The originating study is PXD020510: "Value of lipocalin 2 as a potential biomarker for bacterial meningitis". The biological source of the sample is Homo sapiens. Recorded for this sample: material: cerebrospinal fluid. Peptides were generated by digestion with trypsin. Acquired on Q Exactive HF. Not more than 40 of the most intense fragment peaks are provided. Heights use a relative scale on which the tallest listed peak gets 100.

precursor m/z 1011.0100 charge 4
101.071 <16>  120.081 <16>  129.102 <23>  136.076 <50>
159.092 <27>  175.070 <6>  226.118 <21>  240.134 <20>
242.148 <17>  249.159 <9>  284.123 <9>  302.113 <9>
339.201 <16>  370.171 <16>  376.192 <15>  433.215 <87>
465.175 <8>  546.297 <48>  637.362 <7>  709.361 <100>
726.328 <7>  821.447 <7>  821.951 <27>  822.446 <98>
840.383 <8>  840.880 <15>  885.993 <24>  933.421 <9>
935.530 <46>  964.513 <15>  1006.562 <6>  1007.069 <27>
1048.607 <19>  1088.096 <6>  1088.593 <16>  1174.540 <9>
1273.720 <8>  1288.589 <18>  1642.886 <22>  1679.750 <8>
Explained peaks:
y6: 709.36
y7: 822.45
y4: 433.22
Y immonium: 136.08
y5: 546.30
y8: 935.53
y15^2+: 821.95
W immonium: 159.09
y18^2+ iso1: 1007.07
y16^2+: 885.99
y15: 1642.89
PQ internal: 226.12
y9: 1048.61
b12: 1288.59
LQ internal: 242.15
Q immonium: 101.07
y19^2+ iso1: 1088.59
PGQS internal: 370.17
PQL internal: 339.20
b15^2+ iso1: 840.88
y3: 376.19
DW internal: 302.11
b16^2+: 933.42
b11: 1174.54
b15: 1679.75
b15^2+: 840.38
DWY internal: 465.18
y11: 1273.72
b13^2+: 726.33
y11^2+: 637.36
y18^2+: 1006.56
b2: 175.07
y19^2+: 1088.10
Peptide matches:
1) SSQSLLHSNGYNYLDWYLQKPGQSPQLLIYLGSNR picked at isotope +1 - fair, 80%
2) SSQSLLHSNGYNYLDWYLQ[Deamidated]KPGQSPQLLIYLGSNR - speculative, 5%
Protein: Immunoglobulin kappa variable 2D-28 (IGKV2D-28, P01615)
Position in protein: 45-79
Species: Homo sapiens